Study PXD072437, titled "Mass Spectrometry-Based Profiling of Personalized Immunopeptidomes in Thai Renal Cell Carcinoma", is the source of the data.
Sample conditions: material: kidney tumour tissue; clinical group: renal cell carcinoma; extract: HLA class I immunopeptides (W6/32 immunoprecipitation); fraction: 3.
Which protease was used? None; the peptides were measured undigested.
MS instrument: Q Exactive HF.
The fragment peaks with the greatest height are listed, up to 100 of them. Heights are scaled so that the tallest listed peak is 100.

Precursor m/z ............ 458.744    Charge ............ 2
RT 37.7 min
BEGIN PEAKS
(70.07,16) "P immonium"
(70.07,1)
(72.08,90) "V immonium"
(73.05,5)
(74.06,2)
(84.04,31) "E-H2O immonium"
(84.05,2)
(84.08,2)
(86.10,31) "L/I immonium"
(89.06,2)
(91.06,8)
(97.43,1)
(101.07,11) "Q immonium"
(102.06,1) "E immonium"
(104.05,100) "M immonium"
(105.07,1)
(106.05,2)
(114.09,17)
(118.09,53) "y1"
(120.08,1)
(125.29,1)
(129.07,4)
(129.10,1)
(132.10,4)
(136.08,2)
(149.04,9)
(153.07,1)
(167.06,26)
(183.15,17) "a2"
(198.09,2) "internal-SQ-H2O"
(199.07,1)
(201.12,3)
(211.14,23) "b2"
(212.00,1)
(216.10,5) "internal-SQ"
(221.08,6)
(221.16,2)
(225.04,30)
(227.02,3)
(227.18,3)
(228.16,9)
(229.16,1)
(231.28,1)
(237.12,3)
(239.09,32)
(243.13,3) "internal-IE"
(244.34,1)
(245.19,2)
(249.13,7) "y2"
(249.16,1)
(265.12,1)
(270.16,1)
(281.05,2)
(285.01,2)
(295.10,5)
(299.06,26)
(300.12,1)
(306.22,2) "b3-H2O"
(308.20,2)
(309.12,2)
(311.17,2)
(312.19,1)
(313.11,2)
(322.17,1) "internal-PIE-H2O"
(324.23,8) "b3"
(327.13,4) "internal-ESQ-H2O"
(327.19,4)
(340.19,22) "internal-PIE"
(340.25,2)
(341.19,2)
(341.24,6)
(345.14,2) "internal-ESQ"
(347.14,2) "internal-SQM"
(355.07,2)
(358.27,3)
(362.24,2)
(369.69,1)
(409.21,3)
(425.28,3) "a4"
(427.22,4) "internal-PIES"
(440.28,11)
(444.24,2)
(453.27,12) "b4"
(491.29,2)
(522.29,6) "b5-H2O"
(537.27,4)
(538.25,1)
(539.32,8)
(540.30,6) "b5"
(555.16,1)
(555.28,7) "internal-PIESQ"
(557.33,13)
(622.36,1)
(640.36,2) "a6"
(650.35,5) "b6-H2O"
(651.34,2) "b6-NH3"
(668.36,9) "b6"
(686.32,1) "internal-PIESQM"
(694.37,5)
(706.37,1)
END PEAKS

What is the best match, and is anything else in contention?
LPIESQMV, almost certain, 99%

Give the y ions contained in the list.
y1 and y2.

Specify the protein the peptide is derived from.
U5 small nuclear ribonucleoprotein 200 kDa helicase (SNRNP200, O75643), residues 887 to 894.